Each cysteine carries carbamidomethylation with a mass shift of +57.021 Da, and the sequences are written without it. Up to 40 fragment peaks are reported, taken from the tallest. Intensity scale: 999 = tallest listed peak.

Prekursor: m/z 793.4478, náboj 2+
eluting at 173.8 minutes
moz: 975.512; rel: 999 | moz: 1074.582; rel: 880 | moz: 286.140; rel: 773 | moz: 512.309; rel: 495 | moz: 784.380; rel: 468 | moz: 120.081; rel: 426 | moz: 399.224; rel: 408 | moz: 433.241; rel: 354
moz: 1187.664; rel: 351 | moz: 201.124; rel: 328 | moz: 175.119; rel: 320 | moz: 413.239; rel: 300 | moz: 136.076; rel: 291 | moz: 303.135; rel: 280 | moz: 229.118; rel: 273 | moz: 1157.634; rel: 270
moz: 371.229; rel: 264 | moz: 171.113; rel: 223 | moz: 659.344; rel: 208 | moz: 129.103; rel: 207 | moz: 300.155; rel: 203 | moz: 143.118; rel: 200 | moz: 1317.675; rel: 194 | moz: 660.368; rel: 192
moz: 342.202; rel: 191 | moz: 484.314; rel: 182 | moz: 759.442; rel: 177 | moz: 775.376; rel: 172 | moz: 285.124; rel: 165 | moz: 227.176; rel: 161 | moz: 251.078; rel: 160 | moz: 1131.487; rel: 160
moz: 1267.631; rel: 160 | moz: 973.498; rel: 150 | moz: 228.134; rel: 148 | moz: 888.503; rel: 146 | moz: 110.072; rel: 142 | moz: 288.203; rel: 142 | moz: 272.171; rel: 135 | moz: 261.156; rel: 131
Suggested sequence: VADLLVSEVNITANK
Estimated probability: 0.99
Matched intensity: 65%; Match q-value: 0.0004
Fragment annotation: 129.10: y1-H2O, 143.12: a2, 171.11: b2, 201.12: internal DL-CO, 227.18: internal LL, 228.13: internal NI, 229.12: internal DL, 261.16: y2, 286.14: b3, 300.16: internal ADL, 342.20: internal DLL, 371.23: a4, 399.22: b4, 413.24: internal ADLL, 433.24: y4, 484.31: a5, 512.31: b5, 660.37: y6, 759.44: y7, 975.51: y9, 1074.58: y10, 1187.66: y11

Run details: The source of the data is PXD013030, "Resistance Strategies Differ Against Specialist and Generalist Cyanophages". Sample details: organism: Synechococcus; treatment: cyanophage infection. The proteins had been digested by trypsin. The spectra come from Q Exactive, and fragmentation was by HCD.